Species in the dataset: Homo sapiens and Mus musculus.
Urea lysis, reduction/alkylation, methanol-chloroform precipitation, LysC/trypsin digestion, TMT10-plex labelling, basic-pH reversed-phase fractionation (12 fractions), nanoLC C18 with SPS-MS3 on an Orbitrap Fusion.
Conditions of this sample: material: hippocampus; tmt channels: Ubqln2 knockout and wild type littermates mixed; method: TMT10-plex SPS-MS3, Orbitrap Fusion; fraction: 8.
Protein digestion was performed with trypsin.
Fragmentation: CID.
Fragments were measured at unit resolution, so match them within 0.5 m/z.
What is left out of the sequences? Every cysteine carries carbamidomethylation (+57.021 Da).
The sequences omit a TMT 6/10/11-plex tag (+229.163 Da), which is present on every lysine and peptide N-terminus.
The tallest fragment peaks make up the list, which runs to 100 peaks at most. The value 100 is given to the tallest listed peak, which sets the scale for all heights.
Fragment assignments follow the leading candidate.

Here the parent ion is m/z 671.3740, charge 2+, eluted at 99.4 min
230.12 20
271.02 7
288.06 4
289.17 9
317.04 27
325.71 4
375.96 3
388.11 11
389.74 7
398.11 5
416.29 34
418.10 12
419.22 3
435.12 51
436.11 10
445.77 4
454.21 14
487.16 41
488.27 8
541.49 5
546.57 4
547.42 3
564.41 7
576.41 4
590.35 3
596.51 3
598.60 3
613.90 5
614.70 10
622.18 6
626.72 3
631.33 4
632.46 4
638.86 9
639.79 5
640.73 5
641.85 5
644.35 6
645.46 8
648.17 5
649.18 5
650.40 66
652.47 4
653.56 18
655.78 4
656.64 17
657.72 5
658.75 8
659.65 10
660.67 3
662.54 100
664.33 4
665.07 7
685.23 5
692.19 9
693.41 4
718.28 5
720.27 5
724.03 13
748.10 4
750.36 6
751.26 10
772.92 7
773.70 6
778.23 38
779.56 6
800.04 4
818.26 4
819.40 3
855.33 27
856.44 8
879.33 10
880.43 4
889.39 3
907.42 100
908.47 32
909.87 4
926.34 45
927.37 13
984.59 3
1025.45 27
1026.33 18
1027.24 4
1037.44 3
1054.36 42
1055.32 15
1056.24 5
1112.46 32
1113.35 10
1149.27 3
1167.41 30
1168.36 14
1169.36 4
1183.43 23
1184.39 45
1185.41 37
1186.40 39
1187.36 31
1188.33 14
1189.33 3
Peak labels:
ion	m/z
y2 +LR	288.06
y3 +F	435.12
y5 +QE	692.19
y6 +Y	855.33
y7 +A	926.34
y8 +V	1025.45
b1 +S	317.04
b2 +V	416.29
b3 +A	487.16
b5 +YQ	778.23
b6 +E	907.42
b7 +F	1054.36
b8 +L	1167.41
y2-NH3	271.02
y3-NH3	418.10
b2-H2O	398.11
b6-H2O	889.39
b7-NH3	1037.44
a1	289.17
a2	388.11
a6	879.33
precursor-H2O(2+)	662.54
y3-NH3 isotope	419.22
y3 isotope	436.11
b3 isotope	488.27
y6 isotope	856.44
b6 isotope	908.47
y7 isotope	927.37
y8 isotope	1026.33
b7 isotope	1055.32
b8 isotope	1168.36
Peptide call: SVAYQEFLR
P(correct): 0.99
Modified residues: only the fixed ones; Molecular formula: C59[13C]4H97N14[15N]O17; Error: +3.2 ppm; Intensity explained: 54%; Bonds covered: 8 of 8; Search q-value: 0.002; Stretches of unproven order: none